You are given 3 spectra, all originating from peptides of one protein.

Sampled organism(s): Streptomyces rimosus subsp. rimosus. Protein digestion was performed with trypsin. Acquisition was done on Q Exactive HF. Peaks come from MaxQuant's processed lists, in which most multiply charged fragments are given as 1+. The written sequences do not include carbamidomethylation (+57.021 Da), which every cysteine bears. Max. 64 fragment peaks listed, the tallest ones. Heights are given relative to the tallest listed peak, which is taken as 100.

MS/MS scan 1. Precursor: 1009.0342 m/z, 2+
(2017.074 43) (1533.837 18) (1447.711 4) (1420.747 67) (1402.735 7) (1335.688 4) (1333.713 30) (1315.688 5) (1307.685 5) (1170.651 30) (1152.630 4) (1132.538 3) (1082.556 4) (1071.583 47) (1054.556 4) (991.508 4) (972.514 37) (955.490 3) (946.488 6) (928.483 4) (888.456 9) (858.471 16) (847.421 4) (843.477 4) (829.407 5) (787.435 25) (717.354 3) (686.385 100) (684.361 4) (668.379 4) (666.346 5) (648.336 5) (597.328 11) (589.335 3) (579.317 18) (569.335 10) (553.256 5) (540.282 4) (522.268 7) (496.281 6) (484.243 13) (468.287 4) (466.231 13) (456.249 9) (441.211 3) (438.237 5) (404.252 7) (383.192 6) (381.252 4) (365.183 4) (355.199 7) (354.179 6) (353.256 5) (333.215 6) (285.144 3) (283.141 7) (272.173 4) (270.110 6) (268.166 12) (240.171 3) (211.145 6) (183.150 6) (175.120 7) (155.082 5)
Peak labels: 155.082 [internal-GP], 183.150 [internal-PL-28], 211.145 [internal-PL], 268.166 [internal-GPL], 270.110 [internal-DGP], 283.141 [internal-PGQ], 333.215 [y3], 354.179 [internal-PGQA], 381.252 [internal-GPLL], 383.192 [internal-DGPL], 404.252 [y4], 441.211 [internal-PGQAS], 456.249 [a5], 466.231 [b5-18], 484.243 [b5], 540.282 [internal-PGQASV], 569.335 [a6], 579.317 [b6-18], 589.335 [y6], 597.328 [b6], 666.346 [b7-18], 668.379 [y7-18], 684.361 [b7], 686.385 [y7], 787.435 [y8], 829.407 [b8-18], 847.421 [b8], 858.471 [y9], 928.483 [b9-18], 946.488 [b9], 955.490 [y10-17], 972.514 [y10], 1054.556 [y11-17], 1071.583 [y11], 1152.630 [y12-18], 1170.651 [y12], 1333.713 [y13], 1402.735 [y14-18], 1420.747 [y14], 1533.837 [y15], 2017.074 [prec]
ID: TDGPLLSYVVNATPGQASVK (confidence 0.99)

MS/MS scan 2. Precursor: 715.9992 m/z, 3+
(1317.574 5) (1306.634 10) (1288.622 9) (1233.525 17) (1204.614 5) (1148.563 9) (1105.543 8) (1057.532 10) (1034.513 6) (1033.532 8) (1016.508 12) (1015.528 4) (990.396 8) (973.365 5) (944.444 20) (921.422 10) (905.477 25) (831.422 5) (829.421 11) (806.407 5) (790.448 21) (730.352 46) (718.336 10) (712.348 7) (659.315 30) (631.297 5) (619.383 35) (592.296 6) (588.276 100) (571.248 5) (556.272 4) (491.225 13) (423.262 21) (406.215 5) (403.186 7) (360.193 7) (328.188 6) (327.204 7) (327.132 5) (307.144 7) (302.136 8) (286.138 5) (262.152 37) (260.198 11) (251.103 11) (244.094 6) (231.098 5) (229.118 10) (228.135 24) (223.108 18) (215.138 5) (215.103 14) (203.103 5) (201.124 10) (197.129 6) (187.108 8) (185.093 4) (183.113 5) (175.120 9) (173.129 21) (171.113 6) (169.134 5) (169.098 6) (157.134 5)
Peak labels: 169.098 [internal-AP], 171.113 [internal-VA], 175.120 [y1], 187.108 [internal-DV-28], 201.124 [internal-ID-28], 215.103 [internal-DV], 223.108 [a2], 229.118 [internal-ID], 251.103 [b2], 262.152 [y2], 286.138 [internal-DVA], 327.132 [internal-PGGD], 328.188 [internal-VID], 491.225 [y5], 571.248 [y6-17], 588.276 [y6], 659.315 [y7], 712.348 [y8-18], 730.352 [y8], 829.421 [y9], 944.444 [y10], 973.365 [b9-17], 990.396 [b9], 1057.532 [y11], 1317.574 [b12]
ID: SYFSNYGNGVIDVAAPGGDSR (confidence 0.99)

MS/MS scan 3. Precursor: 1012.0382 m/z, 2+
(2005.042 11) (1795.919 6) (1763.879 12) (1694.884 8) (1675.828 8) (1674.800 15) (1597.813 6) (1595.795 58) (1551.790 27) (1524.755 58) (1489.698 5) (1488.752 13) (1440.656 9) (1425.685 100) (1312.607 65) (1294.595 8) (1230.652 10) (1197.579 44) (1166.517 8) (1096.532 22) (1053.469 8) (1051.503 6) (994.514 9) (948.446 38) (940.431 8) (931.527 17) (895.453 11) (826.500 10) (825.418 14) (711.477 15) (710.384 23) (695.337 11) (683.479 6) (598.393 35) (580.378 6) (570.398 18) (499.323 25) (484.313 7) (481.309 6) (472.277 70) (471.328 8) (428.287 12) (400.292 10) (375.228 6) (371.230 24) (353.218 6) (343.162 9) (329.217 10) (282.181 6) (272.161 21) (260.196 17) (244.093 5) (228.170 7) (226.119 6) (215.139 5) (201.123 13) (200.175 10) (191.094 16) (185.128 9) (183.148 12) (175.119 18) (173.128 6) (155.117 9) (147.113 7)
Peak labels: 147.113 [y1], 173.128 [internal-VT-28], 200.175 [a2], 201.123 [internal-VT], 228.170 [b2], 260.196 [y2], 272.161 [internal-TVA], 329.217 [b3], 371.230 [internal-VTVA], 375.228 [y3], 400.292 [a4], 428.287 [b4], 471.328 [a5], 472.277 [y4], 481.309 [b5-18], 499.323 [b5], 570.398 [a6], 580.378 [b6-18], 598.393 [b6], 683.479 [a7], 710.384 [y6], 711.477 [b7], 825.418 [y7], 826.500 [b8], 940.431 [y8], 1096.532 [y10], 1197.579 [y11], 1294.595 [y12-18], 1312.607 [y12], 1425.685 [y13], 1524.755 [y14], 1551.790 [b15], 1595.795 [y15], 1694.884 [y16], 1763.879 [b17], 1795.919 [y17]
ID: KVTVAVIDTGVDDTHPDLK (confidence 0.99)

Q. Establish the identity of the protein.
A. Thermophilic serine proteinase (SRIMR7_31970, A0ABY3Z8Z8).

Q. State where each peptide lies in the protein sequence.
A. TDGPLLSYVVNATPGQASVK (46-65), KVTVAVIDTGVDDTHPDLK (181-199), SYFSNYGNGVIDVAAPGGDSR (391-411).

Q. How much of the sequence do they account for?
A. The covered part amounts to 60 of 507 residues (12%).